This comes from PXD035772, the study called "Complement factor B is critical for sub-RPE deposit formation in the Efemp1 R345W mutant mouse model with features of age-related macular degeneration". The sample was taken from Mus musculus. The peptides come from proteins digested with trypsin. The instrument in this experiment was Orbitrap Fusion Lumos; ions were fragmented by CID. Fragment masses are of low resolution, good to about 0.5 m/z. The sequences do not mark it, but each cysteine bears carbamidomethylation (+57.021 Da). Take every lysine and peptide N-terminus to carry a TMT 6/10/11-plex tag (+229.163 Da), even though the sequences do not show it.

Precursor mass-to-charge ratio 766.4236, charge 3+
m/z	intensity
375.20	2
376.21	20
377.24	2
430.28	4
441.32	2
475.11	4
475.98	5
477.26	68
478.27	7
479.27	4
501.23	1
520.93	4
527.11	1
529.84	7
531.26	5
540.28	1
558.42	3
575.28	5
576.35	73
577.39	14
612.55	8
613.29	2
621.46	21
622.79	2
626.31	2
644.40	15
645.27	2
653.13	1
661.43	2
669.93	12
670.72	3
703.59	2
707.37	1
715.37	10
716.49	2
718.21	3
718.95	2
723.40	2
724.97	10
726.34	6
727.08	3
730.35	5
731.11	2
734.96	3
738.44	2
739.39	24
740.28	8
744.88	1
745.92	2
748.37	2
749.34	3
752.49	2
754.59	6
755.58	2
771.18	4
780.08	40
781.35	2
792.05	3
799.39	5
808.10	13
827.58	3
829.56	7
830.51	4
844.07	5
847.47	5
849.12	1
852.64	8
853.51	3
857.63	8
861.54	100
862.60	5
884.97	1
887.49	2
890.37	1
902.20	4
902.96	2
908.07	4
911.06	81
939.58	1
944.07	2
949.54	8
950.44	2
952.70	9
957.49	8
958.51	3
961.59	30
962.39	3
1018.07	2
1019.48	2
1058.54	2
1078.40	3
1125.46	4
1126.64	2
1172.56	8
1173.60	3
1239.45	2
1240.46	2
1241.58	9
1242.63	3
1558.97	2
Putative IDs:
1) SITIANQTNCP[Oxidation]LYVTK - likely
Precursor neutral mass: 2296.249 Da
Interpreted peaks:
376.21	y(1)
377.24	y(1) isotope
430.28	b(2)
477.26	y(2)
478.27	y(2) isotope
529.84	b(8)²⁺
531.26	b(3)
558.42	y(3)-H2O
576.35	y(3)
577.39	y(3) isotope
626.31	b(4)-H2O
644.40	b(4)
645.27	b(4) isotope
715.37	b(5)
716.49	b(5) isotope
723.40	b(11)²⁺
734.96	y(10)²⁺
739.39	y(4)
740.28	y(4) isotope
780.08	b(12)²⁺
792.05	y(11)²⁺
827.58	y(12)²⁺
829.56	b(6)
830.51	b(6) isotope
861.54	b(13)²⁺
911.06	b(14)²⁺
952.70	b(15)-H2O²⁺
957.49	b(7)
958.51	b(7) isotope
961.59	b(15)²⁺
1058.54	b(8)
1125.46	y(7)
1126.64	y(7) isotope
1172.56	b(9)
1173.60	b(9) isotope